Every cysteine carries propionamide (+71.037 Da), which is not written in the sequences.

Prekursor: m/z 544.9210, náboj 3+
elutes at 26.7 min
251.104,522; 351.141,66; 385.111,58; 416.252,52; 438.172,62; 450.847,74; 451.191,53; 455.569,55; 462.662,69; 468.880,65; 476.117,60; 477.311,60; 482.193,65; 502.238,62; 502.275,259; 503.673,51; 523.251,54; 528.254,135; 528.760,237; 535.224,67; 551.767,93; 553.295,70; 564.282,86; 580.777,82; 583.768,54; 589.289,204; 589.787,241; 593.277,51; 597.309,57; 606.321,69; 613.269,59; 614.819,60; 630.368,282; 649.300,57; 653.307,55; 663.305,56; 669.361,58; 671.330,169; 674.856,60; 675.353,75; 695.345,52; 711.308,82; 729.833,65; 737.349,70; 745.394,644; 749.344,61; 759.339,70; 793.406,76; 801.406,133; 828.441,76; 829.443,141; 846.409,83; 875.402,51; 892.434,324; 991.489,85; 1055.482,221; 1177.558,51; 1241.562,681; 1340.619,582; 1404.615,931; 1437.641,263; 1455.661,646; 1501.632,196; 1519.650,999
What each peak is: 502.28 (y4), 630.37 (y5), 745.39 (y6), 892.43 (y7), 1055.48 (y8), 528.25 (y8 2+), 1241.56 (y10), 1404.62 (y11), 468.88 (y11 3+), 1519.65 (y12), 875.40 (y7-NH3), 583.77 (y9-H2O 2+), 1177.56 (y10-CH4SO), 1340.62 (y11-CH4SO), 1455.66 (y12-CH4SO), 1501.63 (y12-H2O)
Sequence: IDYGEYM(ox)DKNNVR (prob. 99%)
Formula: C69H105N19O25S; Precursor mass error: +9.9 ppm; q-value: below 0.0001; From protein: Single-stranded DNA-binding protein, mitochondrial (SSBP1, Q04837); Protein positions: 114-126; Precursor neutral mass: 1631.741 Da; Order not fixed by the main ion series: G4-E5, N10-R13

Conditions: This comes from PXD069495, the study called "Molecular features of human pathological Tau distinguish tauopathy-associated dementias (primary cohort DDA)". The sample was obtained from Homo sapiens. Sample conditions: material: cerebral cortex; clinical group: Alzheimer disease; extract: sarkosyl-insoluble fraction. Enzyme used for proteolysis: trypsin. Note that the instrument was timsTOF Pro.